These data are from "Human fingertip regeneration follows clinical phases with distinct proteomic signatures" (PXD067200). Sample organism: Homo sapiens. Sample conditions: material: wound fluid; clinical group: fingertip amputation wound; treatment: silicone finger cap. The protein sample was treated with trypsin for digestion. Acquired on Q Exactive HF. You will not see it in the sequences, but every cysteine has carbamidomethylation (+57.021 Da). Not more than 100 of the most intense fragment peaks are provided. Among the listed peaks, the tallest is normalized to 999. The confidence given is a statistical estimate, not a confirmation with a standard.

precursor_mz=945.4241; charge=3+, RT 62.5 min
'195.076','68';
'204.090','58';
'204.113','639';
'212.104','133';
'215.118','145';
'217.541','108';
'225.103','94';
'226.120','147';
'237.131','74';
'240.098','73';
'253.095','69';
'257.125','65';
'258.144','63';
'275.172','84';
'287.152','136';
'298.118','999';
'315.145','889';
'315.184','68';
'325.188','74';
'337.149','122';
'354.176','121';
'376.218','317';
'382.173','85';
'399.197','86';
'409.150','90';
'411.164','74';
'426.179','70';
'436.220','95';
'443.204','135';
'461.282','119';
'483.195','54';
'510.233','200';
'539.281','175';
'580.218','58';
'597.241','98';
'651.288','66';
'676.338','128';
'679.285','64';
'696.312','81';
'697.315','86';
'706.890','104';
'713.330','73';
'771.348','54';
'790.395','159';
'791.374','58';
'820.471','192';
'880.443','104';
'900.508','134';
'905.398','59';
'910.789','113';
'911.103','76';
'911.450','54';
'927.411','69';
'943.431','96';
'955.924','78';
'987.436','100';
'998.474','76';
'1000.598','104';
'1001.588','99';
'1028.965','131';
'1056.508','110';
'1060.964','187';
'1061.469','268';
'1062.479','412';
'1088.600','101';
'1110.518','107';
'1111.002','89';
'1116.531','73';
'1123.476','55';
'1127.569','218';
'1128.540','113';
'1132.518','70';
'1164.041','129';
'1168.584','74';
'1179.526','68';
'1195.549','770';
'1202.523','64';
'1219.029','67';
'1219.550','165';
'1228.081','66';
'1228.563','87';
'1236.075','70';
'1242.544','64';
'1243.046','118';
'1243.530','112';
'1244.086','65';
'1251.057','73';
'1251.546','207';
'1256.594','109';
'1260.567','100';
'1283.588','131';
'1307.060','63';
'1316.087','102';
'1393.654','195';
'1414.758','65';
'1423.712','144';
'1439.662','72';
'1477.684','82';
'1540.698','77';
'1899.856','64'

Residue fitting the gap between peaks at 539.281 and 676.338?
The difference is 137.057, which corresponds to histidine (H), residue mass 137.059.

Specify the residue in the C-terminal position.
K, lysine.

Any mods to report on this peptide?
Yes, record oxidation on M12 and oxidation on H17.

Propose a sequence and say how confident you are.
1. WQEGNVFSCSVM(+15.99)HEALH(+15.99)NHYTQK, good

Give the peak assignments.
275.172 -> y2, 376.218 -> y3, 539.281 -> y4, 676.338 -> y5, 790.395 -> y6, 943.431 -> y7, 1056.508 -> y8, 1127.569 -> y9, 1256.594 -> y10, 1393.654 -> y11, 1540.698 -> y12, 987.436 -> y16++, 1060.964 -> y17++, 1110.518 -> y18++, 1260.567 -> y21++, 315.145 -> b2, 258.144 -> y2-NH3, 1028.965 -> y17-CH4SO++, 1251.546 -> y21-H2O++, 1316.087 -> y22-NH3++, 298.118 -> b2-NH3, 426.179 -> b3-H2O, 483.195 -> b4-H2O, 597.241 -> b5-H2O, 696.312 -> b6-H2O, 287.152 -> a2, 1061.469 -> y17++ isotope

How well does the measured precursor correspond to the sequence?
The computed m/z is 945.4185; the error is therefore +5.9 ppm.

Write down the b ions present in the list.
b2.

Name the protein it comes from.
Immunoglobulin heavy constant gamma 4 (IGHG4, P01861), residues 297 to 319.

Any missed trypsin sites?
The peptide contains none.